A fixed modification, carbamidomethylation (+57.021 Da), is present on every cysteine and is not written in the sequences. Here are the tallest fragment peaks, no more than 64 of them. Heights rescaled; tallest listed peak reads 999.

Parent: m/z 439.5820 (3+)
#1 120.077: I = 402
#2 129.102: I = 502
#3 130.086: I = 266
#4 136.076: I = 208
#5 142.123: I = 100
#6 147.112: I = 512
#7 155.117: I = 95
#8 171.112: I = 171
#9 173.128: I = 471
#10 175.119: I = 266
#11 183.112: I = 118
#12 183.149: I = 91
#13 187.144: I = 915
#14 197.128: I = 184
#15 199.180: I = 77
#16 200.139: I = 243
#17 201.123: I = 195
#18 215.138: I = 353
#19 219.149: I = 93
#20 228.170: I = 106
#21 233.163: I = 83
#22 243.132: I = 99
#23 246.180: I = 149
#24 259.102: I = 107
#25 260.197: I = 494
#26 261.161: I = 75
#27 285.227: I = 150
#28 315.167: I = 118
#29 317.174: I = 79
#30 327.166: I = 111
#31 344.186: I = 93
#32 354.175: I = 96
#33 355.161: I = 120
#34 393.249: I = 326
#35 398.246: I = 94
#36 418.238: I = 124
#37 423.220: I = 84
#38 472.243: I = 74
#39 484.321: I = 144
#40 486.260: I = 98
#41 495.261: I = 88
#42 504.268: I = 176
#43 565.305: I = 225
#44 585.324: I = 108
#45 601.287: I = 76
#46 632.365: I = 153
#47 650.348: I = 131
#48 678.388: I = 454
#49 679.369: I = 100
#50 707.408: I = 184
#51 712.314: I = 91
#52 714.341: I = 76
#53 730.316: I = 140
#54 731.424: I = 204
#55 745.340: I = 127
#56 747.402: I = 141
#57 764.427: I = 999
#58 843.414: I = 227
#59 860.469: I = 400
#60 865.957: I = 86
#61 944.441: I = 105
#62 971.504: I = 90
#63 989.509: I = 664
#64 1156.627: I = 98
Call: LTIEEVKEDIK, probability 65%; or LTLEEVKEDIK, probability 35%
Observed mass: 1315.724 Da
Peaks accounted for (best match):
| m/z | ion |
|---|---|
| 129.102 | y1-H2O |
| 130.086 | y1-NH3 |
| 147.112 | y1 |
| 187.144 | a2 |
| 197.128 | b2-H2O |
| 215.138 | b2 |
| 260.197 | y2 |
| 486.260 | y4-H2O |
| 495.261 | y8²⁺ |
| 504.268 | y4 |
| 632.365 | y5 |
| 731.424 | y6 |
| 860.469 | y7 |
| 971.504 | y8-H2O |
| 989.509 | y8 |

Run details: Sample details: organism: Cuerna striata; material: spermatostyles (pooled from several males); extract: SDS-PAGE gel slice, in-gel tryptic digest; fraction: gel slice 3. Digestion was done with trypsin. Instrument of acquisition: Orbitrap Fusion Lumos.